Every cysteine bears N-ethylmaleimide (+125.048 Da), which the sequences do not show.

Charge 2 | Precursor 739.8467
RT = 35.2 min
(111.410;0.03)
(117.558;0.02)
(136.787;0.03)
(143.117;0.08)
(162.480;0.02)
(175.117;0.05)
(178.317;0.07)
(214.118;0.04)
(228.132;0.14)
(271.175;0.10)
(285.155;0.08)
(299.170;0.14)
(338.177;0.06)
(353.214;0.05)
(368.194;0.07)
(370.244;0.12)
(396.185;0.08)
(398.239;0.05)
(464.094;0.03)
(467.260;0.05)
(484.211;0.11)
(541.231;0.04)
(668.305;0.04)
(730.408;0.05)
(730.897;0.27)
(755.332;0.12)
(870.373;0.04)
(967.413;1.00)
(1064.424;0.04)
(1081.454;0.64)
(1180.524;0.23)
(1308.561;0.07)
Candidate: GIGAVNPDSSNEYR
Confidence: confident
Mods: none
Calculated mass: 1477.6797 Da
Explained intensity: 80%
Bonds covered: 10 of 13
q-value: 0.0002
Measured neutral mass: 1477.679 Da
Residues the ladder does not order: G1-I2, S10-E12
Labelled peaks: 967.413 = y(8), 1081.454 = y(9), 1180.524 = y(10), 228.132 = b(3), 299.170 = b(4), 755.332 = y(6), 370.244 = a(5), 484.211 = y(8)^2+, 271.175 = a(4), 285.155 = int AVN, 143.117 = a(2), 1308.561 = y(12), 338.177 = y(2), 398.239 = b(5), 175.117 = y(1), 870.373 = y(7), 541.231 = y(9)^2+, 214.118 = int VN, 1064.424 = y(9)-NH3, 668.305 = y(5)

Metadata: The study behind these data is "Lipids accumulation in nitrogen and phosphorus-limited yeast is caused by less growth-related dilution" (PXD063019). Species listed for the study: Yarrowia lipolytica and Rhodotorula toruloides. Conditions of this sample: strain: IFO0880; material: cells; method: label-free data-dependent acquisition, Orbitrap Fusion Lumos. Enzymatic digestion was performed using trypsin. How were the ions fragmented? By HCD.